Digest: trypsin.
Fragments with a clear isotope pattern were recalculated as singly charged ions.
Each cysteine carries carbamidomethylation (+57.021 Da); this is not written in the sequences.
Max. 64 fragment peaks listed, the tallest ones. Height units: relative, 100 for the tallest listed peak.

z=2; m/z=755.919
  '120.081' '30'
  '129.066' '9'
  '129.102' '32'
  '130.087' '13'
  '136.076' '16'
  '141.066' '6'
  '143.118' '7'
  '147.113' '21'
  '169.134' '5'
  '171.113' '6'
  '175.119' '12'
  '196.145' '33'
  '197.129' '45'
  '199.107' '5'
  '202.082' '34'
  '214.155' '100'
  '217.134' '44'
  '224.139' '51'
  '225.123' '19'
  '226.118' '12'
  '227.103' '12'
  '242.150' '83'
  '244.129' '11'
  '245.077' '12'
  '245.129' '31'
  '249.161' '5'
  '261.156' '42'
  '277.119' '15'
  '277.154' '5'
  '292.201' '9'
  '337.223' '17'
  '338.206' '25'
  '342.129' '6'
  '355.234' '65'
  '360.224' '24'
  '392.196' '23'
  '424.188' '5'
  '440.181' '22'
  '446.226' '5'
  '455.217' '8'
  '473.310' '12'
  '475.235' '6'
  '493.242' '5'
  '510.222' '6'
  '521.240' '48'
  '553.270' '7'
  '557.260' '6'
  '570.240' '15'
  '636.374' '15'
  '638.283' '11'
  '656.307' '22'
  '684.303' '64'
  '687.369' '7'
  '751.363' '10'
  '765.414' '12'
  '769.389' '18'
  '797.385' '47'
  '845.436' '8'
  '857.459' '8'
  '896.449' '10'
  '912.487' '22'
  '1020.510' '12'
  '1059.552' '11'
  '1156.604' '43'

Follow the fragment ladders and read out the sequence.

Given a precursor m/z of 755.919 and a charge of 2+, the neutral mass equals 1509.823 Da.

The y-ion series, read from the C-terminus, with a start of 19.018 (water plus a proton):
y1 147.113: +128.095 = K
y2 261.156: +114.043 = N
y3 360.224: +99.068 = V
y4 473.310: +113.086 = L/I
y5 636.374: +163.064 = Y
y6 765.414: +129.040 = E
y7 912.487: +147.073 = F
y8 1059.552: +147.065 = F
y9 1156.604: +97.052 = P
Going from the last y ion to the whole peptide (MH+): 354.23 = an unread stretch

We read the b series from the N-terminus, starting from a proton (1.007):
b2 242.150: +241.143 = perhaps L/I + Q (order unknown)
b3 355.234: +113.084 = L/I

From these steps alone: [gap 241.143]LPFFEYLVNK. Mass does not tell L from I, so L stands for either.

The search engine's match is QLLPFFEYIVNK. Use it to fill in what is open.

241.143 = QL (calculated 241.143)
Total: 1509.823 Da calculated, 1509.823 Da from the precursor.

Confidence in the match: 99%
Fragment matches: 120.081 Imm-F, 129.102 y1-H2O, 130.087 y1-NH3, 136.076 Imm-Y, 147.113 y1, 214.155 a2, 217.134 PF-CO internal, 224.139 b2-H2O, 225.123 b2-NH3, 242.150 b2, 244.129 y2-NH3, 245.129 PF internal, 249.161 YI-CO internal, 261.156 y2, 277.119 FE internal, 277.154 YI internal, 337.223 b3-H2O, 338.206 b3-NH3, 355.234 b3, 360.224 y3, 392.196 PFF internal, 424.188 FFE internal, 440.181 FEY internal, 473.310 y4, 521.240 PFFE internal, 553.270 FEYI internal, 636.374 y5, 684.303 PFFEY internal, 765.414 y6, 797.385 PFFEYI internal, 857.459 b7-H2O, 912.487 y7, 1020.510 b8-H2O, 1059.552 y8, 1156.604 y9